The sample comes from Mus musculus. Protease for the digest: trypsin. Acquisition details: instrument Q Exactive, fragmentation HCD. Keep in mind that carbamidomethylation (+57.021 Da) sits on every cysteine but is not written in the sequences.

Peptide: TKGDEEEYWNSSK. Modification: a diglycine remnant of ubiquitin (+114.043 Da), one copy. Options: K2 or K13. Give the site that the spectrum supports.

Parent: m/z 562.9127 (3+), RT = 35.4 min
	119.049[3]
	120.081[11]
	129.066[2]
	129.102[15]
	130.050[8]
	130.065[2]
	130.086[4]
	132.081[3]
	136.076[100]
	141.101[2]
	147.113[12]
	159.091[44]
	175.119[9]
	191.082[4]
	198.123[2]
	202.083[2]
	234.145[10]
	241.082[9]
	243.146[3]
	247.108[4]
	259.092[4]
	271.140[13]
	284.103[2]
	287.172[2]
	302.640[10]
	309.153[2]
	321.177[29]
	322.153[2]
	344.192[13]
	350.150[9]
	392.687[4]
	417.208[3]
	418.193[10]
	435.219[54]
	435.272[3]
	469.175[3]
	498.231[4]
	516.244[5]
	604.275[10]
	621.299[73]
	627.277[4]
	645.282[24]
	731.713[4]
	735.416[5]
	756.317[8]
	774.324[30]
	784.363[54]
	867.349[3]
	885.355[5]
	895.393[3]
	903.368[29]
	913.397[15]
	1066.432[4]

The site that agrees with y5 at 621.299, b6 at 774.324 and y6 at 784.363 is K2 and not K13. The modification is assigned to K2: TK[GG]GDEEEYWNSSK.

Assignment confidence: high
Labelled peaks:
| m/z | ion |
|---|---|
| 129.102 | y1-H2O |
| 130.086 | y1-NH3 |
| 136.076 | immonium Y |
| 147.113 | y1 |
| 159.091 | immonium W |
| 202.083 | internal NS |
| 234.145 | y2 |
| 241.082 | internal EE-H2O |
| 259.092 | internal EE |
| 302.640 | y5-NH3++ |
| 321.177 | y3 |
| 322.153 | internal YW-CO |
| 344.192 | b2 |
| 350.150 | internal YW |
| 392.687 | y6++ |
| 417.208 | y4-H2O |
| 418.193 | y4-NH3 |
| 435.219 | y4 |
| 498.231 | b4-H2O |
| 516.244 | b4 |
| 604.275 | y5-NH3 |
| 621.299 | y5 |
| 627.277 | b5-H2O |
| 645.282 | b5 |
| 756.317 | b6-H2O |
| 774.324 | b6 |
| 784.363 | y6 |
| 885.355 | b7-H2O |
| 895.393 | y7-H2O |
| 903.368 | b7 |
| 913.397 | y7 |
| 1066.432 | b8 |